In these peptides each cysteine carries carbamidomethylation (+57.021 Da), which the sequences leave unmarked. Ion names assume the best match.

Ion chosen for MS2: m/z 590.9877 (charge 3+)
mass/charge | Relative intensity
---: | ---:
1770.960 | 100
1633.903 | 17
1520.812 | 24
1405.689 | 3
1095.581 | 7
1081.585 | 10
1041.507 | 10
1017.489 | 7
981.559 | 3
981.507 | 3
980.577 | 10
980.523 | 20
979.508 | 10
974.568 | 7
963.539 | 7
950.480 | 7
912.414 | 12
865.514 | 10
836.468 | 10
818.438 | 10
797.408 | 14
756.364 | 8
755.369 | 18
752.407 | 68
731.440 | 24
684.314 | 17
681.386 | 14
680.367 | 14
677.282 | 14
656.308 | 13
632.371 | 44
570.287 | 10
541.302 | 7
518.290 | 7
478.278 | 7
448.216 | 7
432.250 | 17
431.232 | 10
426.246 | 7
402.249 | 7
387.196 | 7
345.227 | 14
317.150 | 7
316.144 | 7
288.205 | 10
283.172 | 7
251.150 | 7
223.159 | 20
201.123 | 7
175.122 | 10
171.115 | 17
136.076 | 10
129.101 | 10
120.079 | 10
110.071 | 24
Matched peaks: 175.12 -> y1+ +R, 288.21 -> y2+ +L, 345.23 -> y3+ +G, 432.25 -> y4+ +S, 632.37 -> y6+ +SL, 731.44 -> y7+ +V, 974.57 -> y9+ +DK, 1520.81 -> y14+, 1633.90 -> y15+ +I, 251.15 -> b2+ +HI, 684.31 -> b6+, 797.41 -> b7+ +I, 912.41 -> b8+ +D, 570.29 -> b10++ +KV, 752.41 -> y14-NH3++, 223.16 -> a2+, 1770.96 -> precursor+, 171.12 -> int(GL), 201.12 -> int(SL), 110.07 -> imm H, 120.08 -> imm F
Proposed sequence: HIDFGNIDKVSLSGLR - confident
Chemical formula: C78H127N23O24
Calculated mass: 1769.9424 Da
Precursor error: -0.7 ppm
Explained intensity: 61%
Cleavages seen: 11 of 15
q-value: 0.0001

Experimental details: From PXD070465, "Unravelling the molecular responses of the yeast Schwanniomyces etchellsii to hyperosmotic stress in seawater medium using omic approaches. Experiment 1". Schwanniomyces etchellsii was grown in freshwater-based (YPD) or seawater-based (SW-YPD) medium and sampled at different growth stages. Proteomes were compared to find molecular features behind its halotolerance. Peptides were generated by digestion with trypsin. These spectra were measured on TripleTOF 6600+.